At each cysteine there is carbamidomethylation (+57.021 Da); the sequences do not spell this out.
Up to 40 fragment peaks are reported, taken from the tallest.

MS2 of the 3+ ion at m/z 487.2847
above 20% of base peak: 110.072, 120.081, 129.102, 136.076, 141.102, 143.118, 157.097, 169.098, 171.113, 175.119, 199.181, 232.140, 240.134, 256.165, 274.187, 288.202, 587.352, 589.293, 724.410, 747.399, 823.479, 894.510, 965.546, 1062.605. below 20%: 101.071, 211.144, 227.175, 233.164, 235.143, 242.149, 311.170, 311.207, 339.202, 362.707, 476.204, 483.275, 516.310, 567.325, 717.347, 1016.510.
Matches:
1. GVVAAPAAVHAEVLR: 0.99
Chemical formula: C65H110N20O18; Theoretical neutral mass: 1458.8307 Da; Error: +1.1 ppm; Backbone bonds with an ion: 12 of 14; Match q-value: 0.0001; Neutral mass: 1458.832 Da; Order taken from the database: G1-V2, E12-V13
Assigned peaks:
y10 1062.61
y6 724.41
a2 129.10
AAP internal 240.13
y5 587.35
y1 175.12
y2 288.20
VA internal 171.11
y8 894.51
y7 823.48
Imm-H 110.07
AP internal 169.10
b2 157.10
y9 965.55
AP-CO internal 141.10
b3 256.17
VA-CO internal 143.12
y11^2+ 567.33
y6^2+ 362.71
AAPA internal 311.17
VAAP internal 339.20
y9^2+ 483.28
VAA internal 242.15
y4 516.31

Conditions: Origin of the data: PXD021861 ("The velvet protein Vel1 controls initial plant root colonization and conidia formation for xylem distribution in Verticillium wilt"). The sample originates from Verticillium dahliae JR2. Experimental condition: strain: JR2; material: mycelium; medium: potato dextrose medium; time: 72 h growth; extract: GFP-Trap affinity pull-down. The enzyme used for digestion was trypsin. MS instrument: Q Exactive HF. These are deconvoluted peaks, so an ion of higher charge, the precursor included, can appear at its 1+ m/z.